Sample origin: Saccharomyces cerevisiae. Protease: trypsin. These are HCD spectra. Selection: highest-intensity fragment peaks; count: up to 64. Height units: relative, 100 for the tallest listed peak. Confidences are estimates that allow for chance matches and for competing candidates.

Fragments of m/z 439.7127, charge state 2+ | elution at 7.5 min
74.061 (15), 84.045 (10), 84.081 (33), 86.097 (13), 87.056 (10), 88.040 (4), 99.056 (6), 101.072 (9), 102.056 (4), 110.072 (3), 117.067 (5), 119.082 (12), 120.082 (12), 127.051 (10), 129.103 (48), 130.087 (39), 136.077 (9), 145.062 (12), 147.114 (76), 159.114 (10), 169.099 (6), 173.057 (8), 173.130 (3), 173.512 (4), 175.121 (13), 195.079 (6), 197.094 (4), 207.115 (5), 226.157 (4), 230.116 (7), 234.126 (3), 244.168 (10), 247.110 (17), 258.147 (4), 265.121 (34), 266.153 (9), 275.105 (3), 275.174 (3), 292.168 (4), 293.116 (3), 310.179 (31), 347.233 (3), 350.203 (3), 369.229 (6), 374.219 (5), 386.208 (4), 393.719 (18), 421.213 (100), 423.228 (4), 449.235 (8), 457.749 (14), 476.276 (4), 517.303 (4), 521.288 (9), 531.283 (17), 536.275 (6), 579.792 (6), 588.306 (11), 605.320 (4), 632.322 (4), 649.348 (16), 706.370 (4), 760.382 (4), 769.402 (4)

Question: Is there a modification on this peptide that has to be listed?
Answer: None to report.

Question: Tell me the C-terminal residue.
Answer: Residue: lysine (K).

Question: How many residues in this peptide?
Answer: 8 residues.

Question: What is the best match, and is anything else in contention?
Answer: GDTEESLK
Assignment confidence: 0.99

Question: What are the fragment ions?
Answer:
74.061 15 imm(T)
84.045 10 imm(E-H2O)
84.081 33 imm(K-NH3)
86.097 13 imm(L/I)
87.056 10 ?
88.040 4 imm(D)
99.056 6 ?
101.072 9 ?
102.056 4 imm(E)
110.072 3 ?
117.067 5 ?
119.082 12 ?
120.082 12 ?
127.051 10 ?
129.103 48 y1-H2O
130.087 39 y1-NH3
136.077 9 ?
145.062 12 a2
147.114 76 y1
159.114 10 ?
169.099 6 ?
173.057 8 b2
173.130 3 ?
173.512 4 ?
175.121 13 ?
195.079 6 ?
197.094 4 ?
207.115 5 ?
226.157 4 ?
230.116 7 ?
234.126 3 ?
244.168 10 ?
247.110 17 ?
258.147 4 ?
265.121 34 ?
266.153 9 ?
275.105 3 ?
275.174 3 ?
292.168 4 ?
293.116 3 ?
310.179 31 ?
347.233 3 y3
350.203 3 ?
369.229 6 ?
374.219 5 ?
386.208 4 ?
393.719 18 ?
421.213 100 ?
423.228 4 ?
449.235 8 ?
457.749 14 ?
476.276 4 y4
517.303 4 ?
521.288 9 ?
531.283 17 ?
536.275 6 ?
579.792 6 ?
588.306 11 ?
605.320 4 y5
632.322 4 ?
649.348 16 ?
706.370 4 y6
760.382 4 ?
769.402 4 ?